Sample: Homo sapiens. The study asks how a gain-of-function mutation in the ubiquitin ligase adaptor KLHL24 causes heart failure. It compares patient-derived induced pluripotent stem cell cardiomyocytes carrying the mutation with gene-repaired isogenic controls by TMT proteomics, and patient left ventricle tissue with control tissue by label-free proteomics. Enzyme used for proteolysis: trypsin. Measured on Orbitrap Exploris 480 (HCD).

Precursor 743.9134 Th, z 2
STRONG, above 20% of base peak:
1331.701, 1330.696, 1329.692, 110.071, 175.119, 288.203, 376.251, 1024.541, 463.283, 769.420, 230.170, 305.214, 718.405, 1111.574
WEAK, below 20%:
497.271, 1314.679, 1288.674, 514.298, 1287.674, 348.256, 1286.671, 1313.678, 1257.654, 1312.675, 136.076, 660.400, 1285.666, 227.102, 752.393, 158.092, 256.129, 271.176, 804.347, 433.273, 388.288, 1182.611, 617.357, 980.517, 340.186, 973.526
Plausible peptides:
1) (tmtpro)-ASPGTPGTPELR (very high)
Modified residues: a TMTpro tag on the N-terminus | Chemical formula: C58[13C]7H108N16[15N]2O21 | Calculated monoisotopic mass: 1485.8112 Da | Share of listed intensity explained: 44% | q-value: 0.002 | Taxon: Homo sapiens | Observed mass: 1485.812 Da
Peak labels: {"y(1)": 175.12, "y(2)": 288.20, "b(1)": 376.25, "y(10)": 1024.54, "b(2)": 463.28, "y(7)": 769.42, "intact tag": 305.21, "b(5)": 718.41, "y(11)": 1111.57, "y(4)-NH3": 497.27, "y(4)": 514.30, "a(1)": 348.26, "y(7)-NH3": 752.39, "y(1)-NH3": 158.09, "internal PGT": 256.13, "y(2)-NH3": 271.18, "b(4)": 617.36, "internal PEL": 340.19, "b(8)": 973.53}